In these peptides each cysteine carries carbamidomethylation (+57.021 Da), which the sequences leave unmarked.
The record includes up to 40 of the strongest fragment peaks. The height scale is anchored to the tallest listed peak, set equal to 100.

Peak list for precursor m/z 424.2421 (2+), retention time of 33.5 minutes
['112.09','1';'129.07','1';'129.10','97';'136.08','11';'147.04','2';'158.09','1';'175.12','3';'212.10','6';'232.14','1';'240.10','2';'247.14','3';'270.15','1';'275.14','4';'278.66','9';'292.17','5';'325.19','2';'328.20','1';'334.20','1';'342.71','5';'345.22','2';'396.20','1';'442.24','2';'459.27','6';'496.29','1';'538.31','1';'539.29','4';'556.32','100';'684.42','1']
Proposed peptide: KYPNGLR
Match probability: 95%
Mods: none | Calculated monoisotopic mass: 846.4712 Da | Share of listed intensity explained: 57% | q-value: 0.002
Peak labels: {"y(1)": 175.12, "y(3)": 345.22, "y(4)": 459.27, "y(5)": 556.32, "y(5)²⁺": 278.66, "b(2)": 292.17, "y(1)-NH3": 158.09, "y(3)-NH3": 328.20, "y(4)-NH3": 442.24, "y(5)-NH3": 539.29, "y(5)-NH3²⁺": 270.15, "b(2)-NH3": 275.14, "int(PN)": 212.10, "imm. R-NH3": 112.09, "imm. Y": 136.08}

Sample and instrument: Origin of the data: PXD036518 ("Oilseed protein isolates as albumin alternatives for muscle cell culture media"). Sample conditions: organism: Brassica napus; material: rapeseed protein isolate; extract: alkaline extraction, acid precipitation, soluble at pH 7.2, ultrafiltration 3 kDa. Protein cleavage by trypsin. Instrument: Orbitrap Exploris 480; fragmentation: HCD.